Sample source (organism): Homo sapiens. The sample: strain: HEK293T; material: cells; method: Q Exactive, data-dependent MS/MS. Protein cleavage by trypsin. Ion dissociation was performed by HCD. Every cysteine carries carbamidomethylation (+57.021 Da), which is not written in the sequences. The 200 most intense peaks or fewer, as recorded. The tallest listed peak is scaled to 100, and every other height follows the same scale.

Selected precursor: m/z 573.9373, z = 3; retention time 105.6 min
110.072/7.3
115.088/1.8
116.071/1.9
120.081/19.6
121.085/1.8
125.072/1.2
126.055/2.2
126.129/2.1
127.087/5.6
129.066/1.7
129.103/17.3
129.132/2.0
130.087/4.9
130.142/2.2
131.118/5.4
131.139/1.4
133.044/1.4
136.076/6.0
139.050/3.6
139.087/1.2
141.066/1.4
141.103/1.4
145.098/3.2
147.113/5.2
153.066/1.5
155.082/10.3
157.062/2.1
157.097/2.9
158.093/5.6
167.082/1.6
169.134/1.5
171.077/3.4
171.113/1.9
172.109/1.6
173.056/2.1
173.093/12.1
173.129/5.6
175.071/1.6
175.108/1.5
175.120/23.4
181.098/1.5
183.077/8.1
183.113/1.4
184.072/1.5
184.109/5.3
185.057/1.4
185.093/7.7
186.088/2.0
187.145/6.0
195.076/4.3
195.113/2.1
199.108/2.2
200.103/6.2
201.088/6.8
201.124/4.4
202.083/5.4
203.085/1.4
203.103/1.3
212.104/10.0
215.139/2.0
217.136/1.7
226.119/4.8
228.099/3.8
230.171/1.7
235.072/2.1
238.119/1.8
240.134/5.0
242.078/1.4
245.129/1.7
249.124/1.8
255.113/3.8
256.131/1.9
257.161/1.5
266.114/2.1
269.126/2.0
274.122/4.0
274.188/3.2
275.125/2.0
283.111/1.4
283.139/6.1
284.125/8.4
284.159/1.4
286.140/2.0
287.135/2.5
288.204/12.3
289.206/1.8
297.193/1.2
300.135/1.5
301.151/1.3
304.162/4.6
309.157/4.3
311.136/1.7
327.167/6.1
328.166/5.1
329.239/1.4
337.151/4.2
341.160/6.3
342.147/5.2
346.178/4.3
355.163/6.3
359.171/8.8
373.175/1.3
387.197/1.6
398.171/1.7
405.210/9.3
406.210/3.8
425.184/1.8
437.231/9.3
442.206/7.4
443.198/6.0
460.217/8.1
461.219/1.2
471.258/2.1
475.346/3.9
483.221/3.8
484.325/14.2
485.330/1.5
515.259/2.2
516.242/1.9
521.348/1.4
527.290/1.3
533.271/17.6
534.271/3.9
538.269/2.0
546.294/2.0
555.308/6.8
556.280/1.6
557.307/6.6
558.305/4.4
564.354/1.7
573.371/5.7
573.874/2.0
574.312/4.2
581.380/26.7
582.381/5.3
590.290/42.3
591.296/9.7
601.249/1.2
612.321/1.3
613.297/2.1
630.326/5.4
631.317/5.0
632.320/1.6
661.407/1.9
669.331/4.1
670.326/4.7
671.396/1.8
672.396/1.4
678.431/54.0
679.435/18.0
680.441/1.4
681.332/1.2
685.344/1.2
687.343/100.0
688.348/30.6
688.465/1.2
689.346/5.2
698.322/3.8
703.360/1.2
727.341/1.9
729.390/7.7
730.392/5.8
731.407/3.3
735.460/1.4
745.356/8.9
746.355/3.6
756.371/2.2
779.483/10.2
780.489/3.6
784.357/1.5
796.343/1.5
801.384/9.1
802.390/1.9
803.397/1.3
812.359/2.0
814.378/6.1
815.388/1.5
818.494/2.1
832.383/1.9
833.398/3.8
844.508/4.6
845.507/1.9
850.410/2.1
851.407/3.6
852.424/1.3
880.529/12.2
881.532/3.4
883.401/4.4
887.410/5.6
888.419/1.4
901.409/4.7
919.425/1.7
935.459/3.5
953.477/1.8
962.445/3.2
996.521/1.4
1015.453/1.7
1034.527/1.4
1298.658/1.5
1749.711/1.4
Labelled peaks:
y1: 175.120
y2: 304.162
y3: 405.210
y4: 533.271
y5: 590.290
y6: 687.343
y7: 801.384
b2: 212.104
b3: 359.171
b4: 460.217
b6: 630.326
b7: 745.356
b8: 832.383
b9: 919.425
y1-NH3: 158.093
y2-NH3: 287.135
y3-H2O: 387.197
y4-H2O: 515.259
y4-NH3: 516.242
y6-H2O: 669.331
y6-NH3: 670.326
y7-NH3: 784.357
b2-NH3: 195.076
b3-H2O: 341.160
b3-NH3: 342.147
b4-H2O: 442.206
b4-NH3: 443.198
b5-NH3: 556.280
b6-H2O: 612.321
b6-NH3: 613.297
b7-H2O: 727.341
b8-H2O: 814.378
b9-H2O: 901.409
b10-H2O: 1015.453
a2: 184.109
int. PG-CO: 127.087
int. PG: 155.082
int. SS-H2O: 157.062
int. LG: 171.113
int. GD: 173.056
int. SS: 175.071
int. SN-H2O: 184.072
int. GQ: 186.088
int. TL-CO: 187.145
int. SN: 202.083
int. TL: 215.139
int. PF-CO: 217.136
int. PF: 245.129
int. FT: 249.124
int. NPG: 269.126
int. PGQ: 283.139
int. LGD: 286.140
int. PFT-H2O: 328.166
int. PFT: 346.178
int. LGDS: 373.175
immonium F: 120.081
immonium F M+1: 121.085
int. SN M+1: 203.085
y3 M+1: 406.210
b4 M+1: 461.219
y4 M+1: 534.271
y5 M+1: 591.296
y6 M+1: 688.348
y6 M+2: 689.346
b7 M+1: 746.355
y7 M+1: 802.390
y7 M+2: 803.397
b8-H2O M+1: 815.388
Peptide matches:
1) NPFTLGDSSNPGQTER (confidence 99%)
Elemental formula: C71H110N22O28; Calculated monoisotopic mass: 1718.7860 Da; Neutral mass: 1718.790 Da; Order not fixed by the main ion series: N1-P2, L5-G6